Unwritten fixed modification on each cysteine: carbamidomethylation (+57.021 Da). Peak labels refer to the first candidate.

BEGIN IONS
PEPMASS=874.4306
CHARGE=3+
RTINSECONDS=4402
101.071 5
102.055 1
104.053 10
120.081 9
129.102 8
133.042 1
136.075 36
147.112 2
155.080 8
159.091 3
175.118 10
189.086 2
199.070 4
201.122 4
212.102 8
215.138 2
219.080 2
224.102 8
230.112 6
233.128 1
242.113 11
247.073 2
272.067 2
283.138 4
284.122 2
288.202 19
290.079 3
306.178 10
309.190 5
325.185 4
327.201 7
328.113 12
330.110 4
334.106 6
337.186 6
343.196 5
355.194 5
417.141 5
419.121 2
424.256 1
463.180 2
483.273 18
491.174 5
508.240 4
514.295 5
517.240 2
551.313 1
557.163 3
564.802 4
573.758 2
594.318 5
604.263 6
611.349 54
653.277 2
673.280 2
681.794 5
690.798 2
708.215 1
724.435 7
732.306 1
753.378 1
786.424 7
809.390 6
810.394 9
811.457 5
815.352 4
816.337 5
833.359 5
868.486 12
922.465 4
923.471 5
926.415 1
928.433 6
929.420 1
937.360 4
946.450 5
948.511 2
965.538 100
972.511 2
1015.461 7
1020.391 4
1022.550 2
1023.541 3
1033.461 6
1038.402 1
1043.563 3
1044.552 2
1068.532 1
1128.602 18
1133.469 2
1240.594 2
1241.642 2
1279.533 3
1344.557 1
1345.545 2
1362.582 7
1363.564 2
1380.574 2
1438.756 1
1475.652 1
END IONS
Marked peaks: y(1) at 175.118 | y(2) at 288.202 | y(4) at 514.295 | y(5) at 611.349 | y(5) 2+ at 306.178 | y(6) at 724.435 | y(7) at 811.457 | y(8) at 868.486 | y(9) at 965.538 | y(9) 2+ at 483.273 | y(10) at 1128.602 | y(10) 2+ at 564.802 | b(2) at 230.112 | b(3) at 343.196 | b(7) at 833.359 | b(8) at 946.450 | b(11) at 1279.533 | y(5)-NH3 at 594.318 | y(9)-NH3 at 948.511 | b(2)-H2O at 212.102 | b(3)-H2O at 325.185 | b(6)-NH3 at 653.277 | b(7)-H2O at 815.352 | b(7)-NH3 at 816.337 | b(8)-H2O at 928.433 | b(8)-NH3 at 929.420 | b(9)-H2O at 1015.461 | b(12)-H2O at 1362.582 | b(12)-NH3 at 1363.564 | b(13)-H2O at 1475.652 | a(1) at 101.071 | int PG at 155.080 | int LS at 201.122 | int TL at 215.138 | int SM at 219.080 | int PGS-H2O at 224.102 | int PGS at 242.113 | int MD at 247.073 | int PDD at 328.113 | int SMD at 334.106 | int PGSL at 355.194 | int PDDY at 491.174 | int PDDYL at 604.263 | imm. E at 102.055 | imm. M at 104.053 | imm. Y at 136.075
Leading candidate: QTLPDDYLSMDTLYPGSLPPELR
P(correct): 99%
Other candidates: none
Modifications: none; Chemical formula: C117H181N27O39S; Calculated monoisotopic mass: 2620.2731 Da; Precursor mass error: -1.2 ppm; Share of listed intensity explained: 73%; Bonds covered: 14 of 22; Organism: Homo sapiens

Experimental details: The sample was prepared from Homo sapiens. Enzyme used for proteolysis: trypsin. Peptides were fragmented with HCD.